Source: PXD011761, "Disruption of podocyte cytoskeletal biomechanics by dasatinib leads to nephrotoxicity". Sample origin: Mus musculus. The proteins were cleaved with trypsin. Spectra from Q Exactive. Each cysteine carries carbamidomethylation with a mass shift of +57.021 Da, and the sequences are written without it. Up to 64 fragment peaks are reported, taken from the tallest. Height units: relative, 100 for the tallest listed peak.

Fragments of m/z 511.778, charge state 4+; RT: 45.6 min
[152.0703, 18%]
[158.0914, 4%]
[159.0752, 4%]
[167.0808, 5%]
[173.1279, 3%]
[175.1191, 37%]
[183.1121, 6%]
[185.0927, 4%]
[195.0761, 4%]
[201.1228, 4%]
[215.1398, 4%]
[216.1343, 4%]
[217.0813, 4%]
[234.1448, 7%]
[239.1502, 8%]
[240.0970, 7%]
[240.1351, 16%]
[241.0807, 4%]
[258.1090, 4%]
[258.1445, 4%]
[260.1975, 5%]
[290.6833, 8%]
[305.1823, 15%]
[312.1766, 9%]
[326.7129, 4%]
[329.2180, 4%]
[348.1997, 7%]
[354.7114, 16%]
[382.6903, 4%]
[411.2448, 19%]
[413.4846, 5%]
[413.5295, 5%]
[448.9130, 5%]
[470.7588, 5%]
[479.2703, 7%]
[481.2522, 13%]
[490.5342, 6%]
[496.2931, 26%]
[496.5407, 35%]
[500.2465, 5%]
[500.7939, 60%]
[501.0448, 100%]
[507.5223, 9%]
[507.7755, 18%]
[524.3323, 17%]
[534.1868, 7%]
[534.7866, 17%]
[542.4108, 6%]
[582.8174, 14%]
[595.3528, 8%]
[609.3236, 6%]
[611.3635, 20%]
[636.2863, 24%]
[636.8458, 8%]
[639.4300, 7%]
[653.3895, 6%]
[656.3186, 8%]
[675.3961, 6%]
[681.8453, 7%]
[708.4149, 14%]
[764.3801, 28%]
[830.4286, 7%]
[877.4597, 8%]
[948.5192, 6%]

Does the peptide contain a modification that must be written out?
Nope.

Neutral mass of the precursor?
Multiplying (m/z − 1.00728) by 4 gives a neutral mass of 2043.083 Da.

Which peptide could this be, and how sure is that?
KQKPSLEEQVIKESDASK 99%

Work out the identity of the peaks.
216.1343 -> y2-H2O, 234.1448 -> y2, 239.1502 -> b2-H2O, 240.1351 -> b2-NH3, 305.1823 -> y3, 382.6903 -> y7++, 470.7588 -> b8++, 507.5223 -> parent-NH3++++, 507.7755 -> parent-NH3++++ isotope, 534.7866 -> b9++, 636.2863 -> y6, 681.8453 -> y12++, 764.3801 -> y7, 830.4286 -> y15++, 877.4597 -> y8